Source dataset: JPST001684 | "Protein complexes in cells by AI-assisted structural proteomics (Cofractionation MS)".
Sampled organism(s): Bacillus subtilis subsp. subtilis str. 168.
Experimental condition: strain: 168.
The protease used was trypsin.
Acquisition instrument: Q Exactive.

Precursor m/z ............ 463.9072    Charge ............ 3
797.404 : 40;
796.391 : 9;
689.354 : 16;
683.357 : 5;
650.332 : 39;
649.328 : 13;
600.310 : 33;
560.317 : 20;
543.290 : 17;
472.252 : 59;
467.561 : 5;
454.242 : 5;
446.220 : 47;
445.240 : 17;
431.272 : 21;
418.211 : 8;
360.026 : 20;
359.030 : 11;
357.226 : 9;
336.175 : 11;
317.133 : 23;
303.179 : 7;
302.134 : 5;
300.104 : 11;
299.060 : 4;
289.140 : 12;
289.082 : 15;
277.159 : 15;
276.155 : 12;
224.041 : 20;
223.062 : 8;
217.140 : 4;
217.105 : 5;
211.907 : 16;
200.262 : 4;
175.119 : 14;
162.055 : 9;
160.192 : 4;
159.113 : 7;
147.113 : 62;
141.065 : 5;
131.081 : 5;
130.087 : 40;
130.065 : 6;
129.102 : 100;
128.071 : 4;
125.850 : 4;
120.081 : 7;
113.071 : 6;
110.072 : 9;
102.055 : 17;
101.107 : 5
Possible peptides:
1. RSIDAGTEEQRK (confidence 0.99)
Modifications: none
Matched intensity: 48%
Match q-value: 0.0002
Protein match: Histidinol dehydrogenase (hisD, O34651)
Residues whose order the peaks leave open: R1-I3, Q10-R11
Assigned peaks:
y1 147.113
y3 431.272
y4 560.317
y5 689.354
b3 357.226
b4 472.252
b5 543.290
b6 600.310
y1-H2O 129.102
y1-NH3 130.087
y5-H2O²⁺ 336.175
b4-H2O 454.242
b7-H2O 683.357
immonium K 101.107
immonium E 102.055